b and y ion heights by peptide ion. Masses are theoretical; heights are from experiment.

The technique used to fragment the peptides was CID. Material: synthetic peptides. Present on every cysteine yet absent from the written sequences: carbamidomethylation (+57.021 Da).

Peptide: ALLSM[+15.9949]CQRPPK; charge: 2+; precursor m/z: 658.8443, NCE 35
244.166[12] [y2], 298.213[8] [b3], 313.193[2] [y5++], 341.218[59] [y3],
385.245[11] [b4], 393.208[2] [y6++], 466.726[9] [y7++], 488.739[5] [b8++],
497.319[32] [y4], 510.242[64] [y8++], 532.280[10] [b5], 537.265[10] [b9++],
566.784[100] [y9++], 585.792[18] [b10++], 623.326[29] [y10++], 625.378[24] [y5],
692.311[3] [b6], 785.409[39] [y6], 820.369[7] [b7], 932.444[13] [y7],
976.470[88] [b8], 1019.476[42] [y8], 1073.523[8] [b9], 1132.560[8] [y9],
1170.576[7] [b10]

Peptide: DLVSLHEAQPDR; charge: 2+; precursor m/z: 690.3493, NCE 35
229.118[10] [b2], 290.146[1] [y2], 328.187[6] [b3], 387.199[41] [y3],
415.219[6] [b4], 426.702[22] [y7++], 433.224[1] [b8++], 483.244[9] [y8++],
497.254[3] [b9++], 515.257[18] [y4], 526.760[48] [y9++], 528.303[3] [b5],
576.294[29] [y10++], 586.294[43] [y5], 603.293[1] [b11++], 632.836[39] [y11++],
665.362[22] [b6], 715.337[58] [y6], 794.404[28] [b7], 852.396[100] [y7],
865.441[19] [b8], 965.480[22] [y8], 993.500[46] [b9], 1052.512[48] [y9],
1090.553[1] [b10], 1151.580[6] [y10], 1205.580[16] [b11]

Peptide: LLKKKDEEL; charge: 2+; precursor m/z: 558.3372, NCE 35
227.175[8] [b2], 242.186[2] [b4++], 261.145[3] [y2], 306.234[1] [b5++],
317.158[1] [y5++], 355.270[3] [b3], 363.747[2] [b6++], 390.187[3] [y3],
428.269[7] [b7++], 445.253[63] [y7++], 483.365[16] [b4], 492.790[100] [b8++],
501.795[93] [y8++], 505.214[2] [y4], 611.460[8] [b5], 633.309[19] [y5],
726.487[16] [b6], 761.404[39] [y6], 855.530[10] [b7], 889.499[41] [y7],
984.572[3] [b8], 1002.583[4] [y8]

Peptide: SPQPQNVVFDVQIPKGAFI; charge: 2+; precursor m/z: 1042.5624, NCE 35
313.151[2] [b3], 407.229[1] [y4], 410.203[1] [b4], 486.797[1] [y9++],
535.324[4] [y5], 538.262[7] [b5], 544.311[2] [y10++], 632.377[100] [y6],
652.305[8] [b6], 667.379[2] [y12++], 716.914[4] [y13++], 745.461[18] [y7],
751.373[10] [b7], 839.452[1] [b15++], 850.442[12] [b8], 867.962[1] [b16++],
873.519[11] [y8], 886.491[55] [y16++], 903.481[7] [b17++], 950.520[18] [y17++],
972.588[26] [y9], 977.015[14] [b18++], 997.510[8] [b9], 1087.615[9] [y10],
1112.537[15] [b10], 1211.605[11] [b11], 1234.683[22] [y11], 1333.751[30] [y12],
1339.664[14] [b12], 1432.820[4] [y13], 1452.748[57] [b13], 1546.863[4] [y14],
1549.801[1] [b14], 1674.921[1] [y15], 1771.974[10] [y16], 1900.033[1] [y17]

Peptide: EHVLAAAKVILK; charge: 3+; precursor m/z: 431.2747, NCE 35
147.113[6] [y1], 187.144[2] [y3++], 236.678[2] [y4++], 240.134[1] [b4++],
260.197[2] [y2], 267.109[10] [b2], 300.726[2] [y5++], 336.244[4] [y6++],
346.690[1] [b7++], 366.177[3] [b3], 371.763[10] [y7++], 373.281[3] [y3],
407.281[23] [y8++], 410.737[2] [b8++], 460.272[1] [b9++], 463.823[54] [y9++],
472.349[9] [y4], 479.261[1] [b4], 513.358[100] [y10++], 516.814[4] [b10++],
550.298[7] [b5], 573.356[13] [b11++], 581.887[7] [y11++], 600.444[4] [y5],
621.336[1] [b6], 671.481[2] [y6], 692.373[3] [b7], 742.519[2] [y7],
813.556[1] [y8], 820.468[1] [b8], 919.536[1] [b9], 1032.620[1] [b10]

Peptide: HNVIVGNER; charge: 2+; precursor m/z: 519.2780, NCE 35
175.119[3] [y1], 238.117[1] [y4++], 252.109[45] [b2], 282.169[1] [b5++],
287.651[1] [y5++], 304.162[1] [y2], 344.193[1] [y6++], 351.178[24] [b3],
367.701[1] [b7++], 418.204[3] [y3], 432.222[1] [b8++], 450.749[1] [y8++],
464.262[22] [b4], 475.226[31] [y4], 563.330[15] [b5], 574.294[49] [y5],
620.352[1] [b6], 687.378[84] [y6], 734.394[1] [b7], 786.447[100] [y7],
863.437[6] [b8], 900.490[73] [y8]

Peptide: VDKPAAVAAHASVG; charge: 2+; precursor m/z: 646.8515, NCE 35
215.103[1] [b2], 262.140[1] [y3], 333.177[3] [y4], 341.200[1] [b7++],
343.198[6] [b3], 356.193[1] [y8++], 391.711[1] [y9++], 412.237[1] [b9++],
427.230[1] [y10++], 440.250[4] [b4], 470.236[10] [y5], 475.756[4] [y11++],
480.767[11] [b10++], 511.287[5] [b5], 516.285[30] [b11++], 539.804[59] [y12++],
541.273[14] [y6], 559.801[50] [b12++], 582.325[16] [b6], 597.317[7] [y13++],
609.336[51] [b13++], 612.310[25] [y7], 681.393[21] [b7], 711.378[13] [y8],
752.430[10] [b8], 782.416[8] [y9], 823.467[10] [b9], 853.453[4] [y10],
950.505[100] [y11], 960.526[10] [b10], 1031.563[5] [b11], 1078.600[2] [y12],
1118.595[2] [b12], 1193.627[1] [y13], 1217.664[1] [b13]